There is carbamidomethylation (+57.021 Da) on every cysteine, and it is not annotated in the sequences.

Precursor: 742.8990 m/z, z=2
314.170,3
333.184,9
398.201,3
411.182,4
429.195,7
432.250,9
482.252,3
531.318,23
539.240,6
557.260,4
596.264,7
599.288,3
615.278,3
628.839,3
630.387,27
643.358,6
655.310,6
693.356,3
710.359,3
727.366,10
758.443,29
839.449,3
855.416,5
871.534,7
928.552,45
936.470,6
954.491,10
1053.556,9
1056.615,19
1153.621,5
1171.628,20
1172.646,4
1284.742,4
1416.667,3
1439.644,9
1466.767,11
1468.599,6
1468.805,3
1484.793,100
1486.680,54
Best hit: EALDQGLQVVVGTR, confident, 99%
Mods: none; Mass error: -10.8 ppm; Source protein: asparaginase (PDIGIT_LOCUS9207, A0A9W4UJN6); Location: 322-335; Protein's organism: Periconia digitata
Fragment assignments: precursor = 1484.793 | y9 = 928.552 | y7 = 758.443 | y6 = 630.387 | y5 = 531.318 | y11 = 1171.628 | y10 = 1056.615 | b7 = 727.366 | b9 = 954.491 | y3 = 333.184 | y4 = 432.250 | b10 = 1053.556 | b6-H2O = 596.264 | b4 = 429.195 | y8 = 871.534 | b9-H2O = 936.470 | b5-H2O = 539.240 | b8 = 855.416 | y11-H2O = 1153.621 | b5 = 557.260 | b4-H2O = 411.182 | y12 = 1284.742 | b3 = 314.170

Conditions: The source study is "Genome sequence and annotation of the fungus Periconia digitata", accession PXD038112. This sample is of Periconia digitata origin. Sample conditions: strain: Y3 (CNCM I-4278); material: mycelium. Proteins were digested with trypsin. Recorded on timsTOF Pro.